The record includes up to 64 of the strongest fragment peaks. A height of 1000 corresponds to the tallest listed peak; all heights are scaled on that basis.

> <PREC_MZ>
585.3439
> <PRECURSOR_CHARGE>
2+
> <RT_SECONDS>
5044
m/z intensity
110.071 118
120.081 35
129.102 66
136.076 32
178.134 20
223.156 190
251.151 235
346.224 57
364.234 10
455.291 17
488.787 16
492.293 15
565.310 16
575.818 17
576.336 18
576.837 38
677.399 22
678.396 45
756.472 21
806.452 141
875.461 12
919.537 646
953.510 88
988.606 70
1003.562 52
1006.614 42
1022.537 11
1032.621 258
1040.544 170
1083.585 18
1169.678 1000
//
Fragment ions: 565.310 y4, 678.396 y5, 806.452 y6, 919.537 y7, 251.151 b2, 364.234 b3, 492.293 b4, 988.606 b8, 346.224 b3-H2O, 223.156 a2, 576.336 precursor-H2O 2+, 1169.678 precursor, 110.071 immonium H, 136.076 immonium Y
Candidate sequences: {"LHLQLIRNY": 0.98}
PTMs: none
Molecular formula: C54H88N16O13
Monoisotopic mass: 1168.6717 Da
Mass error: +1.3 ppm
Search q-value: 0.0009
From protein: BEN domain-containing protein 3 (BEND3, Q5T5X7)
Species: Homo sapiens
Neutral mass: 1168.673 Da
Further peaks fit a co-eluting peptide: KSFEERLIF, 2+, precursor 584.82. Ions: 677.399 y5, 953.510 y7, 1003.562 b8, 1040.544 y8

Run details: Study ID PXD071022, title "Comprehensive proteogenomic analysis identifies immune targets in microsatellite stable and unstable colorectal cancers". Species: Homo sapiens. Sample conditions: material: primary tumor tissue (colon); clinical group: gastrointestinal stromal tumor; extract: HLA class I peptides (W6/32 immunoprecipitation). The experiment did not involve protease digestion of the sample. Acquisition was done on Orbitrap Ascend.